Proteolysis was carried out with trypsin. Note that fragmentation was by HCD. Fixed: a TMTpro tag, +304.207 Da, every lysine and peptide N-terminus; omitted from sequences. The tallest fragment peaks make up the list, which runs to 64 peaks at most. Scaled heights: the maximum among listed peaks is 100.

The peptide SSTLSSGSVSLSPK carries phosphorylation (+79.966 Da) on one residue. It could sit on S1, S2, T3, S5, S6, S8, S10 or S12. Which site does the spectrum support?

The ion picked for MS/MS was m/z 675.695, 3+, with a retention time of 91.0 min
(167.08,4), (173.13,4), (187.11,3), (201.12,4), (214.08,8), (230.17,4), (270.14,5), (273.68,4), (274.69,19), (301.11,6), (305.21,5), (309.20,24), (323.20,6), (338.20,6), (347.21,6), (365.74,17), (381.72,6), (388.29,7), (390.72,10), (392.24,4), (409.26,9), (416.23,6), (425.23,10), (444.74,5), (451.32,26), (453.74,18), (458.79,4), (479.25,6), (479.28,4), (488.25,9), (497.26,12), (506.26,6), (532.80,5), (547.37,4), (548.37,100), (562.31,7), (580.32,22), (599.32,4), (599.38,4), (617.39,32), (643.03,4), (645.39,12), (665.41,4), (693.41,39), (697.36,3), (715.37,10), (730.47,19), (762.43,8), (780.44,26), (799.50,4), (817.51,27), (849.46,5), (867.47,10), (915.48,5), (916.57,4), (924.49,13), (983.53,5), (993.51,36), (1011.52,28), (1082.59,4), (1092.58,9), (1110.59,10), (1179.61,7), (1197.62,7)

The observation of y3 at 715.37 and b10 at 1197.62 is consistent with S12 and inconsistent with S10. On the basis of y3 at 715.37, b8 at 1011.52 and b9 at 1110.59, the site that fits is S12, not S8. b7 at 924.49, b8 at 1011.52 and b9 at 1110.59 can be explained by S12 but not by S6. S12 is the site: SSTLSSGSVSLS[+79.9663]PK.

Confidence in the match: 99%
Fragment assignments: 173.13 = LS-28 internal, 187.11 = SV internal, 201.12 = LS internal, 274.69 = y2^2, 305.21 = whole tag, 309.20 = y3-98^2, 365.74 = y4-98^2, 392.24 = b1, 409.26 = y5-98^2, 451.32 = y1, 458.79 = y6-98^2, 479.28 = b2, 548.37 = y2, 562.31 = b3-18, 580.32 = b3, 617.39 = y3-98, 643.03 = prec-98^3, 665.41 = a4, 693.41 = b4, 697.36 = y3-18, 715.37 = y3, 730.47 = y4-98, 762.43 = b5-18, 780.44 = b5, 817.51 = y5-98, 849.46 = b6-18, 867.47 = b6, 915.48 = y5, 916.57 = y6-98, 924.49 = b7, 983.53 = a8, 993.51 = b8-18, 1011.52 = b8, 1082.59 = a9, 1092.58 = b9-18, 1110.59 = b9, 1179.61 = b10-18, 1197.62 = b10